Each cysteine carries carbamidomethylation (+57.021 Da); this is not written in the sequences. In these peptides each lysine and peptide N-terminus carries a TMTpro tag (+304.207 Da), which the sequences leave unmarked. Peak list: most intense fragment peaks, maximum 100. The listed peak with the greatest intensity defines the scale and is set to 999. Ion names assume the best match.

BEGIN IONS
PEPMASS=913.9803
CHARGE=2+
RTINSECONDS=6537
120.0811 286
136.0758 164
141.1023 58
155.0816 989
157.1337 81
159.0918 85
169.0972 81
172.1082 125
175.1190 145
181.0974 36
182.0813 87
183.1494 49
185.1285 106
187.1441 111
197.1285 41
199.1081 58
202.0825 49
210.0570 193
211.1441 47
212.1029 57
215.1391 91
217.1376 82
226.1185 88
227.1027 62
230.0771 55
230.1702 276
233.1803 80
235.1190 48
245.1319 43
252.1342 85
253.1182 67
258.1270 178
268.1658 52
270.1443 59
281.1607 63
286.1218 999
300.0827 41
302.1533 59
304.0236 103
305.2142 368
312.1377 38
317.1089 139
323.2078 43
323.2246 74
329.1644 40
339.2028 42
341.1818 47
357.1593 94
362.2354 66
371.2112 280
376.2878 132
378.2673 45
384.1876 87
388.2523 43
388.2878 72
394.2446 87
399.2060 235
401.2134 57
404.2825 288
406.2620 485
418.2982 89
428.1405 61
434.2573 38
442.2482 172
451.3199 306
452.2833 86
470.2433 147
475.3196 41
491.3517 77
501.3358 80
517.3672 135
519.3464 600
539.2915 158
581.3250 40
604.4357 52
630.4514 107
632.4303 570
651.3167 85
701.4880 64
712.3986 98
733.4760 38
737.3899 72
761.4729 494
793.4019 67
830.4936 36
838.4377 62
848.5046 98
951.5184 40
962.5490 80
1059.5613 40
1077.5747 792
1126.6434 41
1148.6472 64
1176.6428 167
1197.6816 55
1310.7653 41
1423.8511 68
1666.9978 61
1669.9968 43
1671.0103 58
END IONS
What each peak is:
mz,ion
136.0758,imm Y
182.0813,y1
253.1182,y2
286.1218,int. PGM
302.1533,int. GML
305.2142,intact tag
317.1089,int. SND
378.2673,a1
399.2060,int. PGML
406.2620,b1
470.2433,int. PGMLA
491.3517,a2
501.3358,b2-H2O
519.3464,b2
604.4357,a3
632.4303,b3
651.3167,y6
733.4760,a4
761.4729,b4
830.4936,b5-H2O
848.5046,b5
962.5490,b6
1059.5613,b7-H2O
1077.5747,b7
1148.6472,a8
1176.6428,b8
Interpretation: TILESNDVPGMLAY
ID confidence: 99%
Mods: only the fixed ones | Monoisotopic mass: 1825.9456 Da | Precursor error: +0.2 ppm | Bonds covered: 10 of 13 | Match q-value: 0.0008 | Species: Rattus norvegicus | Observed mass: 1825.946 Da | Stretches of unproven order: P9-L12

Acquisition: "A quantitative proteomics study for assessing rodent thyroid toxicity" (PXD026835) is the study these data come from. This one is from Rattus norvegicus. Sample conditions: strain: Wistar (RjHan:WI), male; material: liver; fraction: 1. Digest: trypsin. Run on Q Exactive HF, fragmented with HCD.